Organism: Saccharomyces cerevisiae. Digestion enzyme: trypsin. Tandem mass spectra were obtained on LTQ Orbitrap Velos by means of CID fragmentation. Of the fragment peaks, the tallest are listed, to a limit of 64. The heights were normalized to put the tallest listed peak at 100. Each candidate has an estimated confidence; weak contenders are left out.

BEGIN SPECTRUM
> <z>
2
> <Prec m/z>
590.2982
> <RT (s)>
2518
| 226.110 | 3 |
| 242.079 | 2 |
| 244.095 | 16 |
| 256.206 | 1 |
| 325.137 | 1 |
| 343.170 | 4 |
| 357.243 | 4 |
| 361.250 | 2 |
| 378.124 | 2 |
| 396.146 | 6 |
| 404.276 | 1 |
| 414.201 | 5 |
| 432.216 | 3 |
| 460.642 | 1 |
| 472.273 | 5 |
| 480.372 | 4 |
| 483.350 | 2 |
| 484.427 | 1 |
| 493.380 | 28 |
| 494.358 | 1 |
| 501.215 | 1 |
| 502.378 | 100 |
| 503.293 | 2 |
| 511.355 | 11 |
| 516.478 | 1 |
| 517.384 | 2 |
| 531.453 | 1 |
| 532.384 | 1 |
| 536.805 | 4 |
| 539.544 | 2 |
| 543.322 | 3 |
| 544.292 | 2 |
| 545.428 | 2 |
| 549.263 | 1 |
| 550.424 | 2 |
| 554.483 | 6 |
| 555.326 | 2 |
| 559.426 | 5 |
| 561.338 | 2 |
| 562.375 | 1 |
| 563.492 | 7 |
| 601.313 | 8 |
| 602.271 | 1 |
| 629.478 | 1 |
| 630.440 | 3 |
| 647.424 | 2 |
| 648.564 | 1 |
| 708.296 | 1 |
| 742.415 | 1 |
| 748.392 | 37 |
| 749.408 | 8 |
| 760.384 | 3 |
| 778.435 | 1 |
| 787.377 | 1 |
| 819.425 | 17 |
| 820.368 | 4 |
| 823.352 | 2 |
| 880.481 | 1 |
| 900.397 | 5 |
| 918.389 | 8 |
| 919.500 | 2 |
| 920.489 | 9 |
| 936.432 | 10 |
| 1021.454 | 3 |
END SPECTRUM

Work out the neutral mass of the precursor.
Neutral mass: 1178.582 Da; formula: (m/z − 1.00728) × 2.

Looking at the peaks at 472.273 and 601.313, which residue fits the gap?
A residue mass of 129.043, that of glutamate (E), matches the observed gap of 129.040.

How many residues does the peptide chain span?
Number of residues: 11.

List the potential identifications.
ASTTAFEDIPK
How sure: almost certain, 99%
Could also be: n/a

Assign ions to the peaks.
y6+ = 748.392, y7+ = 819.425, b9+ = 936.432, y8+ = 920.489, b9-H2O+ = 918.389, y5+ = 601.313, y6+ iso1 = 749.408, y4+ = 472.273, b5-H2O+ = 414.201, b4-H2O+ = 343.170, y3+ = 357.243, b5+ = 432.216, b8+ = 823.352, b7+ = 708.296

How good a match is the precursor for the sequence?
Calc. m/z 590.2982, error -0.1 ppm.

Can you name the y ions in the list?
y3, y4, y5, y6, y7 and y8.

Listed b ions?
b5, b7, b8 and b9.

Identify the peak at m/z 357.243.
It is y3+ at m/z 357.243: the last 3 residues (IPK), charge 1+.